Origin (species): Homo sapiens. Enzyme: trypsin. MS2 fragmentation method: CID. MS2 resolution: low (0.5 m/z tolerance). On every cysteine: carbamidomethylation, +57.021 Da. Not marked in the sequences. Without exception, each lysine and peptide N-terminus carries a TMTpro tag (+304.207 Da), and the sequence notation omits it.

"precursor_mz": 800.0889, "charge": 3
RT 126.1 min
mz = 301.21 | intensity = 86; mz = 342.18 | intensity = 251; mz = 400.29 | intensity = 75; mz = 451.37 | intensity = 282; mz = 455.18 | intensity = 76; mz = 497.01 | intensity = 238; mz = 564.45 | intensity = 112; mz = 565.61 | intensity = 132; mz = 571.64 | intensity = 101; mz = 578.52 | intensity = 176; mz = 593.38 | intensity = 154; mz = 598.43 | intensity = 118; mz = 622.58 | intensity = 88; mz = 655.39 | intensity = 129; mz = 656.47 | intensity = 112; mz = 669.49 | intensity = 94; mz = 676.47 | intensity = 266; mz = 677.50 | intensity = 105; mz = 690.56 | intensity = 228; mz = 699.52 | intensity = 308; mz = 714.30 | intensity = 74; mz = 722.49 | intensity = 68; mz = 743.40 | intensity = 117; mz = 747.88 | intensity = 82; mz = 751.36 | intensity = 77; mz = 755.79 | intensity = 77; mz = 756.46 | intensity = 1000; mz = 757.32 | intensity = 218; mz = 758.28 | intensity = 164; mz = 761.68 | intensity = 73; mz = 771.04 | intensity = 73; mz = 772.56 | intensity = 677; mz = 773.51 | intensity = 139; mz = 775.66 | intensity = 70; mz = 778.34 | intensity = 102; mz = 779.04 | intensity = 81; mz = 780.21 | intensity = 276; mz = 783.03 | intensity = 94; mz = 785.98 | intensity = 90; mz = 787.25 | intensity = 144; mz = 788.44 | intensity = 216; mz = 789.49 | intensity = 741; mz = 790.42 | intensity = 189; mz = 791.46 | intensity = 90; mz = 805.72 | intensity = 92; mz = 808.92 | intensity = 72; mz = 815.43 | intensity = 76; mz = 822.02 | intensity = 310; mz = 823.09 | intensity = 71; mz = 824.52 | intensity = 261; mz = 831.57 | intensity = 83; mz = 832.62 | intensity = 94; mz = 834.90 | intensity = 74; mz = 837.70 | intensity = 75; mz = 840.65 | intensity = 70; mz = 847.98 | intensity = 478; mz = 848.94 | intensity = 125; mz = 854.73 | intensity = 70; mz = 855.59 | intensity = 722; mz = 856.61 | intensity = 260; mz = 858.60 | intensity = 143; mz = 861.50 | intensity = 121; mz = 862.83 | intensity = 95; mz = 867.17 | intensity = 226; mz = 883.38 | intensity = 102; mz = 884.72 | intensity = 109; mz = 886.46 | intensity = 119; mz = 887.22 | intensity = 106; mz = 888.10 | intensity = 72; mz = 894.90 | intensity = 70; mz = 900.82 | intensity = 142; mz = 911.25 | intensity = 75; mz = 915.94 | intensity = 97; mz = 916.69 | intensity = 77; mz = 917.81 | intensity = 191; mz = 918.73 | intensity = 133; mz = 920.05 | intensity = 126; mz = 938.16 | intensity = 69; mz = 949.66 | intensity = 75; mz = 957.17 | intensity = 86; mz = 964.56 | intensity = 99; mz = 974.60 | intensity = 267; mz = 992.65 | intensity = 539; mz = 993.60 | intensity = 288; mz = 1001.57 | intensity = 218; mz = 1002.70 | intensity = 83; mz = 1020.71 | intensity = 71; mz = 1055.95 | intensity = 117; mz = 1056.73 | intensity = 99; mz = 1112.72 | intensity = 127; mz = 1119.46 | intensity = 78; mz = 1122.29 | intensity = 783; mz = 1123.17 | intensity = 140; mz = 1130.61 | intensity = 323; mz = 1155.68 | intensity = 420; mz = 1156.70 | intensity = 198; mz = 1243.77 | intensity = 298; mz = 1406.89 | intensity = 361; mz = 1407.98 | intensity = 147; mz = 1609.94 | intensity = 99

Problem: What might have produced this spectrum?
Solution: QENLPDEIYHVYSFALR
Probability: 0.99

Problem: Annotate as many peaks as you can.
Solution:
  756.46 y6
  789.49 b4
  855.59 y7
  772.56 b10^2
  992.65 y8
  1155.68 y9
  1406.89 b9
  1130.61 b7
  822.02 b11^2
  699.52 y11^2
  1243.77 b8
  993.60 y8 iso1
  974.60 y8-18 or y16-18^2
  676.47 b3
  856.61 y7 iso1
  497.01 y8^2
  690.56 y11-18^2
  1001.57 b6
  757.32 y6 iso1
  1156.70 y9 iso1
  790.42 b4 iso1
  578.52 y9^2
  593.38 y5
  1407.98 b9 iso1
  858.60 a5
  1112.72 b16^2 or b7-18
  886.46 b5
  677.50 b3 iso1
  1609.94 y13
  805.72 y13^2
  622.58 b8^2
  1002.70 b6 iso1
  837.70 y7-18
  1020.71 b14^2
  938.16 b13-18^2